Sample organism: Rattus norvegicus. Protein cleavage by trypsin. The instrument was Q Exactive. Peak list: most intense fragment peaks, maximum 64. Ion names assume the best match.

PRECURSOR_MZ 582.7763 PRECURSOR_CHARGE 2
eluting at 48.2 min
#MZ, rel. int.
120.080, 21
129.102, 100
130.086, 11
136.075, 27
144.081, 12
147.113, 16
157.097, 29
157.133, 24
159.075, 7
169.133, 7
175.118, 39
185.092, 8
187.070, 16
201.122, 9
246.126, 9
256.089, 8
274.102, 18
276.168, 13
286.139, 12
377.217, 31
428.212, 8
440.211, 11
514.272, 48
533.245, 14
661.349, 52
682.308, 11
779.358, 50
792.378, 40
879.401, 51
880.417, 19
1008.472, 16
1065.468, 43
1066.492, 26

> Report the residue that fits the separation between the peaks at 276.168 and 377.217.
Delta = 101.049; match: threonine (T) (residue mass 101.048).

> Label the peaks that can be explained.
175.12 → y1
276.17 → y2
377.22 → y3
514.27 → y4
661.35 → y5
792.38 → y6
879.40 → y7
440.21 → y7^2
1008.47 → y8
1065.47 → y9
533.25 → y9^2
157.10 → b2
286.14 → b3
129.10 → a2
159.08 → GE-CO internal
187.07 → GE internal
274.10 → GES internal
120.08 → immonium F

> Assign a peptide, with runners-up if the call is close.
VGESMFHTTR (high)

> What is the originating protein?
NADH dehydrogenase [ubiquinone] 1 alpha subcomplex subunit 13 (Yjefn3, A0ABK0LD16), residues 106 to 115 (other genes whose proteins hold it: 2).

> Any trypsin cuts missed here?
No site was missed.